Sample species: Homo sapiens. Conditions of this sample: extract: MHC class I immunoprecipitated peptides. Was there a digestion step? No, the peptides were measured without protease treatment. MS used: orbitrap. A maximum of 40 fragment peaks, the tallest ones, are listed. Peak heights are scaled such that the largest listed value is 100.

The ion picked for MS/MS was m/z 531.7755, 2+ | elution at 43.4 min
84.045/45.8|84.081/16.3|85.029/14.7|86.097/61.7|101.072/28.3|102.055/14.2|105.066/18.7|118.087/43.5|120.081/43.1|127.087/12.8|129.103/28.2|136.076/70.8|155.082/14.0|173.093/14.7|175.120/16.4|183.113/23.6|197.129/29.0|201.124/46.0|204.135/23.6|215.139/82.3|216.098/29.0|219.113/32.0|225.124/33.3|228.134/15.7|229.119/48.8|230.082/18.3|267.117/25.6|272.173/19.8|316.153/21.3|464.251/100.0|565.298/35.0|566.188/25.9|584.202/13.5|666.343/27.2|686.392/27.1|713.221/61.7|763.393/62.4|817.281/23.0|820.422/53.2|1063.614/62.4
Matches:
  ELGPTTPYGK: firm
Mods: none
Elemental formula: C48H75N11O16
Calculated monoisotopic mass: 1061.5393 Da
Intensity explained: 49%
Organism: Homo sapiens
Precursor neutral mass: 1061.536 Da
Residues the ladder does not order: E1-L2, P7-Y8, G9-K10
Peak identities: Imm-E-H2O = 84.045; Imm-K-NH3 = 84.081; Imm-L/I = 86.097; a1 = 102.055; int(GP-CO) = 127.087; y1-H2O = 129.103; Imm-Y = 136.076; int(GP) = 155.082; y2 = 204.135; a2 = 215.139; b2-H2O = 225.124; y4 = 464.251; y5 = 565.298; y6 = 666.343; y7 = 763.393; y8 = 820.422